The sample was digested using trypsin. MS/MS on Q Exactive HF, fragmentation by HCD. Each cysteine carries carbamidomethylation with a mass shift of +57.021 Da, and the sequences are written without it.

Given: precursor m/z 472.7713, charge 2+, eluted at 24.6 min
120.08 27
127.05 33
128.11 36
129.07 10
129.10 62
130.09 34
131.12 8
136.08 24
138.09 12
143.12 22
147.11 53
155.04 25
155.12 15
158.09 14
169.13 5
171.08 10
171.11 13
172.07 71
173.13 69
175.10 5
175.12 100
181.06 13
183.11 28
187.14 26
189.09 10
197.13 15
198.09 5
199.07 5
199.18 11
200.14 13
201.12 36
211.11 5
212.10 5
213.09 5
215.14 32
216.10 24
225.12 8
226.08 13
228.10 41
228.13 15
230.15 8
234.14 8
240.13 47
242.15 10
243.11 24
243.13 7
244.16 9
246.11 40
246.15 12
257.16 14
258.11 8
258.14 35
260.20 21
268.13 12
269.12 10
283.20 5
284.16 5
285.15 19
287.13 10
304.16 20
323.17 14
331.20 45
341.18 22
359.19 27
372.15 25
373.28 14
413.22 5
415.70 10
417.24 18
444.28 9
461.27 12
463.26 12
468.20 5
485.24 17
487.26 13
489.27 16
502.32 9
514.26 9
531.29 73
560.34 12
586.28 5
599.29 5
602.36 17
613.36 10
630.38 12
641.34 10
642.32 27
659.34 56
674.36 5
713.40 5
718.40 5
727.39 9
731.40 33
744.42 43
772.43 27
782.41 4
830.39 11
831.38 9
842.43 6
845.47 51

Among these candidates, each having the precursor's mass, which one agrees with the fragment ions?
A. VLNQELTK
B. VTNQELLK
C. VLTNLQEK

It's B: VTNQELLK.

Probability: 99%
Fragment assignments: y1-H2O (129.10) | y1-NH3 (130.09) | y1 (147.11) | a2 (173.13) | b2-H2O (183.11) | b2 (201.12) | y2 (260.20) | y3 (373.28) | y4 (502.32) | y5-NH3 (613.36) | y5 (630.38) | y6-NH3 (727.39) | y6 (744.42) | y7 (845.47)
Probable second peptide in the scan: GNLQNLER, 2+, precursor 472.25. Ions: b2 (172.07) | y1 (175.12) | b3 (285.15) | y2 (304.16) | y3 (417.24) | y4 (531.29) | y5 (659.34) | y6 (772.43)